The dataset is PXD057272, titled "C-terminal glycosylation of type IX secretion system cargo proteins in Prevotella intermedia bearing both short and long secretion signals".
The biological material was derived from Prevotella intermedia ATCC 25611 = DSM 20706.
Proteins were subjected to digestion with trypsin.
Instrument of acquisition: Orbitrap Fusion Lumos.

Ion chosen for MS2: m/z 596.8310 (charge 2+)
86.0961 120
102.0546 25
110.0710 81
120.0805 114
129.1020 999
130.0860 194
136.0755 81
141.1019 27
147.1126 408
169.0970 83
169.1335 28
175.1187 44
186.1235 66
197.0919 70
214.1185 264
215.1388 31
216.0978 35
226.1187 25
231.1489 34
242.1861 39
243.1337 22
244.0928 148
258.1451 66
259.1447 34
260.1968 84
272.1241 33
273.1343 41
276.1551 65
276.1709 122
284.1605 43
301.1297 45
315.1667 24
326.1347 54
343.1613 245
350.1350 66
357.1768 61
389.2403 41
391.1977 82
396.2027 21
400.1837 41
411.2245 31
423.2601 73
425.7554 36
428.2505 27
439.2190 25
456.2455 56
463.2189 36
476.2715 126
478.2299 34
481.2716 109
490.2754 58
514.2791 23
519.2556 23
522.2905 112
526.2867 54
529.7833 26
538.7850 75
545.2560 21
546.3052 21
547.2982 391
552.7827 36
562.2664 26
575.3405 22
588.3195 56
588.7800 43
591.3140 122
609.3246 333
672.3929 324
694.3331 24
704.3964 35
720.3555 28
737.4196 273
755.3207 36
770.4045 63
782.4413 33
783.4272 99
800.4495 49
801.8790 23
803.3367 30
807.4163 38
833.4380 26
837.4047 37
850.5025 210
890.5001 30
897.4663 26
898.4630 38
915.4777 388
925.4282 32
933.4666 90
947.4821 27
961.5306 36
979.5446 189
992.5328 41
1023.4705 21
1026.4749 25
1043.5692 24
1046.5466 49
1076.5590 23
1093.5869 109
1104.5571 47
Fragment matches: 86.0961 is L/I immonium, 102.0546 is E immonium, 129.1020 is y1-H2O, 130.0860 is y1-NH3, 136.0755 is Y immonium, 147.1126 is y1, 186.1235 is a2, 197.0919 is b2-NH3, 214.1185 is b2, 215.1388 is EL-CO internal, 216.0978 is NE-CO internal, 242.1861 is y2-H2O, 243.1337 is EL internal, 244.0928 is NE internal, 260.1968 is y2, 284.1605 is b5-NH3^2+, 315.1667 is a3, 326.1347 is b3-NH3, 343.1613 is b3, 350.1350 is GEY internal, 357.1768 is NEL internal, 423.2601 is y3, 425.7554 is y7^2+, 428.2505 is a4, 439.2190 is b4-NH3, 456.2455 is b4, 463.2189 is GEYL internal, 478.2299 is KGEY internal, 481.2716 is y8-H2O^2+, 490.2754 is y8^2+, 538.7850 is y9-NH3^2+, 547.2982 is y9^2+, 588.3195 is prec-NH3^2+, 591.3140 is y5-H2O, 609.3246 is y5, 737.4196 is y6, 770.4045 is b7, 850.5025 is y7, 933.4666 is b8, 961.5306 is y8-H2O, 979.5446 is y8, 1046.5466 is b9, 1076.5590 is y9-NH3, 1093.5869 is y9
Proposed sequence: VNELKGEYLK (confidence 0.99)
Molecular formula: C54H89N13O17
Calculated monoisotopic mass: 1191.6499 Da
Mass error: -2.1 ppm
Explained intensity: 64%
Observed mass: 1191.647 Da
Stretches of unproven order: G6-E7
Probably mixed in: FKDQPVSLEK/2 at m/z 595.82, with 276.1551 is y2, 276.1709 is b2, 389.2403 is y3, 391.1977 is b3, 476.2715 is y4, 519.2556 is b4, 575.3405 is y5, 672.3929 is y6, 800.4495 is y7, 915.4777 is y8, 1043.5692 is y9